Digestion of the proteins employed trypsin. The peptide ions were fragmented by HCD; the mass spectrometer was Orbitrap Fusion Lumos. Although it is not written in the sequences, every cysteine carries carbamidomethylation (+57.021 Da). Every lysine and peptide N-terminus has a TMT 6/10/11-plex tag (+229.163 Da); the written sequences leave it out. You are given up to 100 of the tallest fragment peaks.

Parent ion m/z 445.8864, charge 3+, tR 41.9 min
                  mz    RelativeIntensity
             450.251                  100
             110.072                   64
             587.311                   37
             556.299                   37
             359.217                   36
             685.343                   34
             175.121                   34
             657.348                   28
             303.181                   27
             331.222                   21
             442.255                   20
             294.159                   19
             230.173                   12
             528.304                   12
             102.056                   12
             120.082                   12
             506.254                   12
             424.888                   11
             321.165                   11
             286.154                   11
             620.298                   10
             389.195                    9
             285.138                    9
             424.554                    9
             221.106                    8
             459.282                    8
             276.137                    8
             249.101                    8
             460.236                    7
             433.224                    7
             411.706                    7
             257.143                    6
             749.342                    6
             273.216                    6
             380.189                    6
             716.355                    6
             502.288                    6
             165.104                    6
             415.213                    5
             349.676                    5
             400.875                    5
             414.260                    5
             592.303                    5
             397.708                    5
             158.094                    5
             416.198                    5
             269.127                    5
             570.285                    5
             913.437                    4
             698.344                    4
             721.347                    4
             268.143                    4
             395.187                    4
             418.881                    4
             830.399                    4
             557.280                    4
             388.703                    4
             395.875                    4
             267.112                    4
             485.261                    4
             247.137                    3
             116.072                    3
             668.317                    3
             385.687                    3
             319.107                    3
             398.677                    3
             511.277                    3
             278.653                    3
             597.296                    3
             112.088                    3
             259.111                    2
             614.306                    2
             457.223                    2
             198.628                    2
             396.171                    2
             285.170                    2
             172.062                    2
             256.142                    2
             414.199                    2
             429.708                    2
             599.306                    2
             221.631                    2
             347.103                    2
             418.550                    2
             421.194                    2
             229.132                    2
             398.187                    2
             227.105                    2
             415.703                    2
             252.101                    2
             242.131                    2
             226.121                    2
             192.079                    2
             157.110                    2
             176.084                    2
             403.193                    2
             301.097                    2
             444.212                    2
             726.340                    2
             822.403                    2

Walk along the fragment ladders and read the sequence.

At charge 3+, a precursor m/z of 445.8864 gives a neutral mass of 1334.637 Da.

We read the y series from the C-terminus, starting from water plus a proton (19.018):
y1 175.121: +156.103 = R
y2 303.181: +128.060 = Q
y3 450.251: +147.070 = F
y4 587.311: +137.060 = H
y5 716.355: +129.044 = E
y6 830.399: +114.044 = N
MH+ exceeds the last y ion by 505.25, corresponding to a gap that could be E + M(+15.99), after taking off the terminal +229.16

With a proton (1.007) as the starting point, the b ladder from the N-terminus reads:
b1 359.217: +358.210 = E with the terminal +229.16
b2 506.254: +147.037 = M(+15.99)
b3 620.298: +114.044 = N
b4 749.342: +129.044 = E

Sequence matched: EM(+15.99)NEHFQR (theoretical mass 1334.624 Da).

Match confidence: 0.99
Fragment matches:
  450.25 y3
  110.07 immonium H
  587.31 y4
  556.30 b3-CH4SO
  359.22 b1
  685.34 b4-CH4SO
  175.12 y1
  303.18 y2
  331.22 a1
  442.26 b2-CH4SO
  294.16 y4^2+
  230.17 cleaved tag
  102.06 immonium E
  120.08 immonium F
  506.25 b2
  424.89 p-CH4SO^3+ isotope
  286.15 y2-NH3
  620.30 b3
  285.14 int(HF)
  424.55 p-CH4SO^3+
  276.14 int(FQ)
  249.10 int(EH-H2O)
  433.22 y3-NH3
  257.14 int(HF-CO)
  749.34 b4
  716.36 y5
  349.68 y5-H2O^2+
  592.30 a3
  158.09 y1-NH3
  570.29 y4-NH3
  913.44 y7-CH4SO
  698.34 y5-H2O
  721.35 a4
  830.40 y6
  267.11 int(EH)
  112.09 immonium R-NH3
  285.17 y2-H2O
  415.70 y6^2+
  157.11 y1-H2O
  822.40 b5-CH4SO